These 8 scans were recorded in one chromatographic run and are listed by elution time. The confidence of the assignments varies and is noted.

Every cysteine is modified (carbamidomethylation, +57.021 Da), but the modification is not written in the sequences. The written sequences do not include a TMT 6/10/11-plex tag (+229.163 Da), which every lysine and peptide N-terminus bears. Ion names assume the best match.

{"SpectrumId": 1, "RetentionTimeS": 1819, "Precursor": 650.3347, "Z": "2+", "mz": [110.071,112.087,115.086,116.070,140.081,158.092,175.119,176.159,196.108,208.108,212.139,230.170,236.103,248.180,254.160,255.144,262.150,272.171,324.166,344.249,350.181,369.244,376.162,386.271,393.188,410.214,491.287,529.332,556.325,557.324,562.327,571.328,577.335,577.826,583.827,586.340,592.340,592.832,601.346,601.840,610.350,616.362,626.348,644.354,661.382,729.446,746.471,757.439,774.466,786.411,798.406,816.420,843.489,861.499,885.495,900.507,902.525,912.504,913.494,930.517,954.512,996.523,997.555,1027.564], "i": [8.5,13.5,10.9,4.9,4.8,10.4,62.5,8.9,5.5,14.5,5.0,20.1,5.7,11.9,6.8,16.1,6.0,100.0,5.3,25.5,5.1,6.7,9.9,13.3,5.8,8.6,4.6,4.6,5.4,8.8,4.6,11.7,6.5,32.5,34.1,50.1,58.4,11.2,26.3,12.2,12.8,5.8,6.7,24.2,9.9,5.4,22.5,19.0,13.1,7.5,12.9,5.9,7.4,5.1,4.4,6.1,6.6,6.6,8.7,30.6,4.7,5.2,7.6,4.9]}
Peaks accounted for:
- 175.12: y1
- 272.17: y2
- 386.27: b1
- 661.38: b4
- 774.47: b5
- 861.50: b6
- 158.09: y1-NH3
- 254.16: y2-H2O
- 255.14: y2-NH3
- 816.42: y8-H3PO4
- 557.32: b3-NH3
- 644.35: b4-NH3
- 757.44: b5-NH3
- 843.49: b6-H2O
- 930.52: b7-H3PO4
- 1027.56: b8-H3PO4
- 746.47: a5
- 601.35: parent-H3PO4(2+)
- 112.09: R-NH3 immonium
- 230.17: cleaved tag
Ranked matches:
- RSTSLSS(ph)PR | 0.99
Calculated mass: 1298.6547 Da
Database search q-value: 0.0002
Protein's organism: Homo sapiens
Precursor neutral mass: 1298.655 Da
Stretches of unproven order: S2-S4

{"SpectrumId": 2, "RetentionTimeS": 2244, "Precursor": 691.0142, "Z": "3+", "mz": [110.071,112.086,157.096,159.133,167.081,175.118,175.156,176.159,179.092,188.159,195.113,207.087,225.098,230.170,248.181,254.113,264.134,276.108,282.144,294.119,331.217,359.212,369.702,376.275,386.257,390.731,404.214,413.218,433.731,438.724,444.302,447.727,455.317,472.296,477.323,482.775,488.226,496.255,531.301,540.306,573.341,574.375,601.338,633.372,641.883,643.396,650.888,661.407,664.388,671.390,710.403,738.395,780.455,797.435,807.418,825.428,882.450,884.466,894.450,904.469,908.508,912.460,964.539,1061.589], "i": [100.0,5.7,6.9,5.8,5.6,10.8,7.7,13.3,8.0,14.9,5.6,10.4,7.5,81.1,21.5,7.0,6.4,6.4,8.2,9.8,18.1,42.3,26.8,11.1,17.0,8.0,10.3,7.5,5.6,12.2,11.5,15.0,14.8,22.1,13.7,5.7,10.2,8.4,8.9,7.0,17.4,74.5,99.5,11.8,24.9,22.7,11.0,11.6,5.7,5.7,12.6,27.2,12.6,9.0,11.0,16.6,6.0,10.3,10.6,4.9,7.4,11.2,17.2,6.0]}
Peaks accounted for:
- 477.32: y2
- 574.38: y3
- 359.21: b1
- 472.30: b2
- 601.34: b3
- 738.40: b4
- 369.70: b4(2+)
- 825.43: b5
- 413.22: b5(2+)
- 912.46: b6
- 643.40: y4-H3PO4
- 780.46: y5-H3PO4
- 390.73: y5-H3PO4(2+)
- 964.54: y7-H3PO4
- 482.78: y7-H3PO4(2+)
- 1061.59: y8-H3PO4
- 531.30: y8-H3PO4(2+)
- 807.42: b5-H2O
- 404.21: b5-H2O(2+)
- 894.45: b6-H2O
- 447.73: b6-H2O(2+)
- 496.26: b7-H2O(2+)
- 331.22: a1
- 444.30: a2
- 573.34: a3
- 710.40: a4
- 797.44: a5
- 884.47: a6
- 195.11: internal-PP
- 207.09: internal-HS-H2O
- 225.10: internal-HS
- 264.13: internal-SPP-H2O
- 282.14: internal-SPP
- 455.32: internal-PK
- 110.07: H immonium
- 230.17: cleaved tag
Ranked matches:
- EIEHSSPPSHS(ph)PKT | 0.80
- EIEHSSPPS(ph)HSPKT | 0.10
- EIEHSS(ph)PPSHSPKT | 0.10
The site of the modification is ambiguous.
Protein's organism: Homo sapiens
Precursor neutral mass: 2070.021 Da

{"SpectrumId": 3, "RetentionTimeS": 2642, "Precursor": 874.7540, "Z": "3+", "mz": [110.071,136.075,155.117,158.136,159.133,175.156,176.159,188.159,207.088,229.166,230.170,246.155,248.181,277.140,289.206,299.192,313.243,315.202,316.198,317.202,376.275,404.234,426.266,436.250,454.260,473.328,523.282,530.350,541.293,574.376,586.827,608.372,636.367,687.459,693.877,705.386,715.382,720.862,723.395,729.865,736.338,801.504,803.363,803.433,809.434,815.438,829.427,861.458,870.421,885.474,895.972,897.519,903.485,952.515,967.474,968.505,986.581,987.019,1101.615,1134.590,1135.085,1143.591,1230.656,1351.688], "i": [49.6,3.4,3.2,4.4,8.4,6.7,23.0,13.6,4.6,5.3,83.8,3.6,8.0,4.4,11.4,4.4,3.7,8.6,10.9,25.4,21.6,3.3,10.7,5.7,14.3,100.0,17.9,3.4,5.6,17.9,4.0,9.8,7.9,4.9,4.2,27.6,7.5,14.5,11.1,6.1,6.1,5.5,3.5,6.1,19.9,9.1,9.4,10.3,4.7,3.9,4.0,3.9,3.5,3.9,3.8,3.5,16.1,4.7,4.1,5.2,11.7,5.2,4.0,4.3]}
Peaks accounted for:
- 376.28: y1
- 473.33: y2
- 574.38: y3
- 687.46: y4
- 801.50: y5
- 986.58: y7
- 1101.62: y8
- 1230.66: y9
- 693.88: y10(2+)
- 861.46: y13(2+)
- 317.20: b1
- 454.26: b2
- 895.97: y14-H3PO4(2+)
- 952.52: y15-H3PO4(2+)
- 436.25: b2-H2O
- 523.28: b3-H3PO4
- 636.37: b4-H3PO4
- 803.36: b5-H3PO4
- 289.21: a1
- 426.27: a2
- 736.34: internal-PTHRED
- 110.07: H immonium
- 230.17: cleaved tag
Ranked matches:
- SHS(ph)LS(ph)PTHREDGQNITPK | 0.75
- SHS(ph)LSPT(ph)HREDGQNITPK | 0.15
- SHSLS(ph)PT(ph)HREDGQNITPK | 0.05
The site of the modification is ambiguous.
Protein's organism: Homo sapiens
Precursor neutral mass: 2621.240 Da

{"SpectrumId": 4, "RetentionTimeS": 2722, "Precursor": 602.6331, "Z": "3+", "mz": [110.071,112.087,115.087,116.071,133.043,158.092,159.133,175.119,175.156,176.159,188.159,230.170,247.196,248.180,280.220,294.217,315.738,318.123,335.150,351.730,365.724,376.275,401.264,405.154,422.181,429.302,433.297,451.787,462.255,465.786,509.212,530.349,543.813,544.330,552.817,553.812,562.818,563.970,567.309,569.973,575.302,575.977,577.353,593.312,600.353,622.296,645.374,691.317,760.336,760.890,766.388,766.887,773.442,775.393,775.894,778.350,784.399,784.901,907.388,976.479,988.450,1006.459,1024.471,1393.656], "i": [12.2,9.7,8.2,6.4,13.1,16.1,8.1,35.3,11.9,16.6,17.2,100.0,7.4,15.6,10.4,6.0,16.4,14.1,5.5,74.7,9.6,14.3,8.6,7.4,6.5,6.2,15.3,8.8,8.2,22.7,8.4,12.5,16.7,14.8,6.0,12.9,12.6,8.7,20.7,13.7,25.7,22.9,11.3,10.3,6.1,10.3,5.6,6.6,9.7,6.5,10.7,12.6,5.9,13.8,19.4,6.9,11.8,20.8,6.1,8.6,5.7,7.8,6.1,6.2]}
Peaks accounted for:
- 175.12: y1
- 335.15: y2
- 422.18: y3
- 509.21: y4
- 622.30: y5
- 294.22: b1(2+)
- 351.73: b2(2+)
- 401.26: b3(2+)
- 465.79: b4(2+)
- 158.09: y1-NH3
- 318.12: y2-NH3
- 405.15: y3-NH3
- 691.32: y6-H3PO4
- 778.35: y7-H3PO4
- 907.39: y8-H3PO4
- 1006.46: y9-H3PO4
- 543.81: b6-H3PO4(2+)
- 600.35: b7-H3PO4(2+)
- 569.97: parent-H3PO4(3+)
- 112.09: R-NH3 immonium
- 133.04: C(cam) immonium
- 230.17: cleaved tag
Ranked matches:
- KDVESS(ph)LSSCR | 0.90
- KDVES(ph)SLSSCR | 0.05
The site of the modification is ambiguous.
Calculated mass: 1804.8796 Da
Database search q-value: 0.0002
Protein's organism: Homo sapiens
Precursor neutral mass: 1804.877 Da
Stretches of unproven order: S5-S6

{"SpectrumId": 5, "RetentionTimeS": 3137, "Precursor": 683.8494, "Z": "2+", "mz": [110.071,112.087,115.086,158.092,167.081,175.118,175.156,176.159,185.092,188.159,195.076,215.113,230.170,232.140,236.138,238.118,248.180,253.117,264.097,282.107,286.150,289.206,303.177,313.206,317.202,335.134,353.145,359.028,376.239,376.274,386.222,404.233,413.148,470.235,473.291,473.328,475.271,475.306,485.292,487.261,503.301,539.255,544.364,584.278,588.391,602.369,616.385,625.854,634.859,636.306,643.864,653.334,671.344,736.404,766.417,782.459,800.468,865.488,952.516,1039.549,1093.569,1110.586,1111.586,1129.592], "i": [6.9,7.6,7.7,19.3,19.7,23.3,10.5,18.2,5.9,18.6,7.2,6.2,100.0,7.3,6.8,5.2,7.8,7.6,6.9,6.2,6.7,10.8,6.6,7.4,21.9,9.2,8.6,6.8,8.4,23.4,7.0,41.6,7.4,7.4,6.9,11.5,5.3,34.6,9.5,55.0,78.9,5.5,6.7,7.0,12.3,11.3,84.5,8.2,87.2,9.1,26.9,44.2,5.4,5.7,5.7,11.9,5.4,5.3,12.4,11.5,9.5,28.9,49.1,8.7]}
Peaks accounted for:
- 175.12: y1
- 232.14: y2
- 303.18: y3
- 487.26: y5
- 317.20: b1
- 404.23: b2
- 503.30: b3
- 616.39: b4
- 158.09: y1-NH3
- 215.11: y2-NH3
- 286.15: y3-NH3
- 470.24: y5-NH3
- 653.33: y7-H3PO4
- 766.42: y8-H3PO4
- 865.49: y9-H3PO4
- 952.52: y10-H3PO4
- 386.22: b2-H2O
- 485.29: b3-H2O
- 782.46: b6-H3PO4
- 289.21: a1
- 376.24: a2
- 475.31: a3
- 588.39: a4
- 634.86: parent-H3PO4(2+)
- 167.08: internal-PS-H2O
- 185.09: internal-PS
- 112.09: R-NH3 immonium
- 230.17: cleaved tag
Ranked matches:
- SSVLPS(ph)PSAGR | 0.99
Calculated mass: 1365.6856 Da
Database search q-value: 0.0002
Protein's organism: Homo sapiens
Precursor neutral mass: 1365.684 Da
Stretches of unproven order: P5-S6, P7-S8

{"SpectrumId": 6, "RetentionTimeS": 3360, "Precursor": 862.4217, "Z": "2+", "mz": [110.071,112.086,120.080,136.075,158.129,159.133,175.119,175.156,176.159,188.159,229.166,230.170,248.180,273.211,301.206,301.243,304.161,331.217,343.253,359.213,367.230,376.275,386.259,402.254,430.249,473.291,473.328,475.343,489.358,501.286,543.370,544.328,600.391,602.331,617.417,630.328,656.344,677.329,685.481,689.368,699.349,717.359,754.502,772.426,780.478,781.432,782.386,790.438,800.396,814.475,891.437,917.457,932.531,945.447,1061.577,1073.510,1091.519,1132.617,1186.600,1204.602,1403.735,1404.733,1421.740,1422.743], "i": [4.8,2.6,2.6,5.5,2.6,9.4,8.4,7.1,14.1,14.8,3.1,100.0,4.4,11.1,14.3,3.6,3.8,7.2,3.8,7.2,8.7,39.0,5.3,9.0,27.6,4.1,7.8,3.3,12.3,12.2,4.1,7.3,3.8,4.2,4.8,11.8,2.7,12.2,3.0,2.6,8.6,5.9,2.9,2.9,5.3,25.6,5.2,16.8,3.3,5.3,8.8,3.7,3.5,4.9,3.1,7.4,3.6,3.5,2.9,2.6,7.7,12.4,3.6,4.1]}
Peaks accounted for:
- 376.28: y1
- 489.36: y2
- 617.42: y3
- 780.48: y4
- 301.21: b1
- 430.25: b2
- 501.29: b3
- 630.33: b4
- 600.39: y3-NH3
- 699.35: b5-H3PO4
- 273.21: a1
- 402.25: a2
- 473.29: a3
- 602.33: a4
- 136.08: Y immonium
- 230.17: cleaved tag
Ranked matches:
- AEAES(ph)M(ox)YQIK | 0.90
- AEAESM(ox)Y(ph)QIK | 0.05
The site of the modification is ambiguous.
Calculated mass: 1722.8305 Da
Protein's organism: Homo sapiens
Precursor neutral mass: 1722.829 Da
Stretches of unproven order: S5-M6

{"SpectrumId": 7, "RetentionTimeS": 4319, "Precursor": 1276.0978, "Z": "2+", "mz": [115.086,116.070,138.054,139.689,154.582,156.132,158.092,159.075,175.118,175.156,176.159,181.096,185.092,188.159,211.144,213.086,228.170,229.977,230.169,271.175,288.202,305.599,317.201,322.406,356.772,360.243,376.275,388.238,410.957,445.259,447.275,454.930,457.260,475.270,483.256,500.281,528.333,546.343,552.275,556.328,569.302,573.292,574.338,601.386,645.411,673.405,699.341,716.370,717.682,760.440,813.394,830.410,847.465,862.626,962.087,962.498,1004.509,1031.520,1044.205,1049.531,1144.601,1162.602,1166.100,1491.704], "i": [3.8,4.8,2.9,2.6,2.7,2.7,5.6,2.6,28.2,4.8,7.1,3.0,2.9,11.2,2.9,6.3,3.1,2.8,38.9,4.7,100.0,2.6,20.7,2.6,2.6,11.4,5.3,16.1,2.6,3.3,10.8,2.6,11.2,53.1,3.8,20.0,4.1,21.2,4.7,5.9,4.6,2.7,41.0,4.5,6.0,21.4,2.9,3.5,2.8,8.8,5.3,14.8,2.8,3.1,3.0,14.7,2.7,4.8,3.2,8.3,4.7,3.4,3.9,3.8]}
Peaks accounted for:
- 175.12: y1
- 288.20: y2
- 500.28: y4
- 317.20: b1
- 388.24: b2
- 475.27: b3
- 574.34: b4
- 673.41: b5
- 760.44: b6
- 847.47: b7
- 962.50: b8
- 1049.53: b9
- 1162.60: b10
- 158.09: y1-NH3
- 271.18: y2-NH3
- 483.26: y4-NH3
- 569.30: y5-H3PO4
- 716.37: y6-H3PO4
- 830.41: y7-H3PO4
- 1491.70: y14-H3PO4
- 457.26: b3-H2O
- 556.33: b4-H2O
- 1031.52: b9-H2O
- 1144.60: b10-H2O
- 360.24: a2
- 447.28: a3
- 546.34: a4
- 645.41: a5
- 159.08: internal-AS
- 185.09: internal-PD-CO
- 213.09: internal-PD
- 230.17: cleaved tag
Ranked matches:
- SASVVSSDSISTSADNFS(ph)PDLR | 0.99
Calculated mass: 2550.1690 Da
Protein's organism: Homo sapiens
Precursor neutral mass: 2550.181 Da
Stretches of unproven order: S11-S18, P19-D20

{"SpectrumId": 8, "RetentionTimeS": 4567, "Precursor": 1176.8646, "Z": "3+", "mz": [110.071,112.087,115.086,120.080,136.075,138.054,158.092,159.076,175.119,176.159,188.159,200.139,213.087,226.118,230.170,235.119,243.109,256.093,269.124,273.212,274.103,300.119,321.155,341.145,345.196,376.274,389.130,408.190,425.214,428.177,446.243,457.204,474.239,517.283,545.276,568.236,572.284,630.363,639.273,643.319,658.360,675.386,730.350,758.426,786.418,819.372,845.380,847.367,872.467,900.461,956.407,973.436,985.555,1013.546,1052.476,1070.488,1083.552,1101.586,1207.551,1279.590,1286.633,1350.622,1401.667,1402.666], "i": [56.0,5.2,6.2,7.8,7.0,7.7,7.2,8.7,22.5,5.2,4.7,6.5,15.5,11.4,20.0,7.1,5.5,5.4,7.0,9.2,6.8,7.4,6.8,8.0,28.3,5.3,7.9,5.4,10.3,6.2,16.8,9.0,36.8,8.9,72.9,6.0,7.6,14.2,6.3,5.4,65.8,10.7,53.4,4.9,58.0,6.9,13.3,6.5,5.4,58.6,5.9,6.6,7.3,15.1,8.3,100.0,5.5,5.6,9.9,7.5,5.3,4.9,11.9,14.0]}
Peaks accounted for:
- 175.12: y1
- 425.21: y3
- 572.28: y4
- 643.32: y5
- 730.35: y6
- 845.38: y7
- 973.44: y8
- 1070.49: y9
- 1207.55: y10
- 345.20: b1
- 474.24: b2
- 545.28: b3
- 658.36: b4
- 786.42: b5
- 900.46: b6
- 1013.55: b7
- 1286.63: b10
- 1401.67: b11
- 158.09: y1-NH3
- 321.16: y2-NH3
- 408.19: y3-NH3
- 956.41: y8-NH3
- 1052.48: y9-H2O
- 1083.55: b8-NH3
- 446.24: a2
- 517.28: a3
- 630.36: a4
- 758.43: a5
- 872.47: a6
- 985.56: a7
- 159.08: internal-SA
- 213.09: internal-PD
- 226.12: internal-PQ
- 235.12: internal-HP
- 243.11: internal-QN
- 256.09: internal-SAD-H2O
- 274.10: internal-SAD
- 341.15: internal-PQD
- 389.13: internal-SADD
- 428.18: internal-PQDS
- 110.07: H immonium
- 112.09: R-NH3 immonium
- 120.08: F immonium
- 136.08: Y immonium
- 230.17: cleaved tag
- 1402.67: b11 iso1
Ranked matches:
- DEALQNISADDLPDS(ph)ASQAAHPQDSAFSYR | 0.50
- DEALQNISADDLPDSAS(ph)QAAHPQDSAFSYR | 0.45
The site of the modification is ambiguous.
Protein's organism: Homo sapiens
Precursor neutral mass: 3527.572 Da

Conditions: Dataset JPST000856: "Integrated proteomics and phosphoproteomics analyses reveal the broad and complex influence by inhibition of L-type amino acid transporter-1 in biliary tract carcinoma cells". The sample material stems from Homo sapiens. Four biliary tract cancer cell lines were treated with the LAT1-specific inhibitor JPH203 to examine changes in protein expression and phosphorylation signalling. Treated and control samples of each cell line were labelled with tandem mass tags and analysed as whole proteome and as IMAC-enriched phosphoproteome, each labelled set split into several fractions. Conditions of this sample: strain: KKU-100; material: biliary tract cancer cells; extract: IMAC phosphopeptide enrichment. Proteins were digested with trypsin. Spectra from Q Exactive.